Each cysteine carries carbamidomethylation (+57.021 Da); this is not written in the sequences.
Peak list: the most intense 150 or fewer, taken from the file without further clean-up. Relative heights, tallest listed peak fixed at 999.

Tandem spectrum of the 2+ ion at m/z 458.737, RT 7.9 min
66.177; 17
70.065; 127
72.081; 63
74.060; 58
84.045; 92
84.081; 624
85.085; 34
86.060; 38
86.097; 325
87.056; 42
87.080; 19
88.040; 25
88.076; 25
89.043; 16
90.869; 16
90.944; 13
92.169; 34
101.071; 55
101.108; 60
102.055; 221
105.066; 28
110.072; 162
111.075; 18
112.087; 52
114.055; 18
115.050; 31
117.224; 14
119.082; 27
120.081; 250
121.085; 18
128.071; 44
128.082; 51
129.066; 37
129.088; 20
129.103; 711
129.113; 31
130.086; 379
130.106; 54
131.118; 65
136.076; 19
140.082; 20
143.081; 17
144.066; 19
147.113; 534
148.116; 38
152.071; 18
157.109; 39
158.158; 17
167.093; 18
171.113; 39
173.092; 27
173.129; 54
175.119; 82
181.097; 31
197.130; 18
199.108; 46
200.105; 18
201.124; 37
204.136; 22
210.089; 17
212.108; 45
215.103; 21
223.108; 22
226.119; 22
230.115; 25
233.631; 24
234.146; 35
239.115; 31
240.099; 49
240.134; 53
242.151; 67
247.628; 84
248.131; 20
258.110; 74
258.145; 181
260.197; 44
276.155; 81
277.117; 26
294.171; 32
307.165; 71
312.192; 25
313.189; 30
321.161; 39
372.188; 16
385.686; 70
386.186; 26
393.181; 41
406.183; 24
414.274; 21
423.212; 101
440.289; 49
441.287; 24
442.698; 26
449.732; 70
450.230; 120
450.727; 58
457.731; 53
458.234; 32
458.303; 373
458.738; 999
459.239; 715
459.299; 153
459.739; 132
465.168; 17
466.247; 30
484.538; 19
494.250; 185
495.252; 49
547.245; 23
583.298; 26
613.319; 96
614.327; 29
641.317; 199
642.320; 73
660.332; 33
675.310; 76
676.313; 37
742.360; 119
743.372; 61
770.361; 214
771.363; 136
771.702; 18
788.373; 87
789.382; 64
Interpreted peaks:
  147.113 y1 +K
  276.155 y2 +E
  294.171 b2 +RH
  423.212 b3 +E
  494.250 b4 +A
  247.628 b4++
  641.317 b5 +F
  321.161 b5++
  770.361 b6 +E
  385.686 b6++
  129.103 y1-H2O
  130.086 y1-NH3
  258.145 y2-H2O
  742.360 y6-H2O
  406.183 b3-NH3
  239.115 b4-NH3++
  129.113 a1
  613.319 a5
  449.732 precursor-H2O++
  450.230 precursor-NH3++
  458.738 precursor++
  84.045 E-H2O immonium
  84.081 K-NH3 immonium
  101.108 K immonium
  102.055 E immonium
  110.072 H immonium
  112.087 R-NH3 immonium
  120.081 F immonium
  85.085 K-NH3 immonium 13C
  111.075 H immonium 13C
  121.085 F immonium 13C
  130.106 y1-H2O 13C
  148.116 y1 13C
  248.131 b4++ 13C
  386.186 b6++ 13C
  459.239 precursor++ 13C
  459.739 precursor++ 13C2
  495.252 b4 13C
  614.327 a5 13C
  642.320 b5 13C
  771.363 b6 13C
Peptide call: RHEAFEK
Confidence: very likely, 90%
Chemical formula: C40H61N13O12
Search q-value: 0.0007
Order not fixed by the main ion series: R1-H2

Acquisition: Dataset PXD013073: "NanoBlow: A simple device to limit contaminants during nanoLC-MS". This one is from Mus musculus. Sample conditions: material: brain tryptic digest; dose: 100 ng peptide injected. Digestion protease: trypsin. Acquisition details: instrument Q Exactive, fragmentation HCD.